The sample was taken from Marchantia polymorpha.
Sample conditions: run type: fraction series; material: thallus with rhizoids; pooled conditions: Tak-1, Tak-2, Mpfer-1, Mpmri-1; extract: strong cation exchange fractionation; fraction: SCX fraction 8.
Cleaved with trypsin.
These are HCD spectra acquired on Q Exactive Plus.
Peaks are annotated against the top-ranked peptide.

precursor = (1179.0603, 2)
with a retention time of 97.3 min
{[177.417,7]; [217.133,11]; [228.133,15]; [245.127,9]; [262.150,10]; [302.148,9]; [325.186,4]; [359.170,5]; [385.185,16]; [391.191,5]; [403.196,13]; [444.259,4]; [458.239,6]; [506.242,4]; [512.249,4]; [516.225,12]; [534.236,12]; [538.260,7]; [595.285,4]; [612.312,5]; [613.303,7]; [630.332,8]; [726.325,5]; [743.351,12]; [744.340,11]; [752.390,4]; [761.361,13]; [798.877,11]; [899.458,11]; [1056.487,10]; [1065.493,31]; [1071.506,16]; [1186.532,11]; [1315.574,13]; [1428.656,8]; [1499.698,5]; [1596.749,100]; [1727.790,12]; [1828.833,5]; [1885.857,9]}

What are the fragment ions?
262.150 (y2), 391.191 (y3), 538.260 (y4), 752.390 (y6), 899.458 (y7), 1071.506 (y9), 1186.532 (y10), 1315.574 (y11), 1428.656 (y12), 1499.698 (y13), 1596.749 (y14), 798.877 (y14++), 1727.790 (y15), 1828.833 (y16), 1885.857 (y17), 1065.493 (y19++), 228.133 (b2), 325.186 (b3), 761.361 (b7), 1056.487 (y19-H2O++), 512.249 (b5-NH3), 612.312 (b6-H2O), 743.351 (b7-H2O), 744.340 (b7-NH3), 217.133 (int PF-CO), 245.127 (int PF), 302.148 (int PFG), 359.170 (int NPF), 403.196 (int PFGT), 534.236 (int PFGTM)

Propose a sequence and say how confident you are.
1) LNPFGTMPALEDGDFTLFESR - confident

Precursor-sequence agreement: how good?
The deviation from the calculated m/z of 1179.0596 is +0.6 ppm.

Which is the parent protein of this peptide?
glutathione transferase (AXG93_2752s2040, A0A176VTQ0), residues 47 to 67.

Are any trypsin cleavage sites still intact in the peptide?
It has none.